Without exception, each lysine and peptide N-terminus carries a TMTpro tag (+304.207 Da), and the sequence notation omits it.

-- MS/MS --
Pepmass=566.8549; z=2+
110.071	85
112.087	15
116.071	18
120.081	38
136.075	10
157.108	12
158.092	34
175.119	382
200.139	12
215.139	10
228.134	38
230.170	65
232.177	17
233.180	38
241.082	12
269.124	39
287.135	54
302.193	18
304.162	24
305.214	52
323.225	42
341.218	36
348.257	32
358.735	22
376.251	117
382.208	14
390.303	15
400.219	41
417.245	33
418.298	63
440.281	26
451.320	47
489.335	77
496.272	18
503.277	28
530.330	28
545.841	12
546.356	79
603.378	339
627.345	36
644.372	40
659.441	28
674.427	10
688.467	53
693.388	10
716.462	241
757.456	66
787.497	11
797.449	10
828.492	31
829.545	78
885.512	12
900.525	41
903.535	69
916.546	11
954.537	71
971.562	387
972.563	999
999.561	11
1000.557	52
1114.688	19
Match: AINILER [99%]
Calculated mass: 1131.6936 Da
Precursor mass error: +1.4 ppm
Intensity explained: 41%
Taxon: Mus musculus
Residues the ladder does not order: none
Ions assigned:
112.087,imm R-NH3
157.108,y1-H2O+
158.092,y1-NH3+
175.119,y1+
287.135,y2-NH3+
304.162,y2+
305.214,intact tag
341.218,internal INI
348.257,a1+
376.251,b1+
400.219,y3-NH3+
417.245,y3+
489.335,b2+
530.330,y4+
603.378,b3+
627.345,y5-NH3+
644.372,y5+
688.467,a4+
716.462,b4+
757.456,y6+
829.545,b5+

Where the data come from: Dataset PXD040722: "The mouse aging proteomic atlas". Taxon: Mus musculus. Sample details: strain: C57BL/6J; genotype: wild type; mixed in run: ages 6, 15, 24 and 30 months. Proteins were proteolysed with trypsin. The experiment used Orbitrap Fusion Lumos as its mass spectrometer.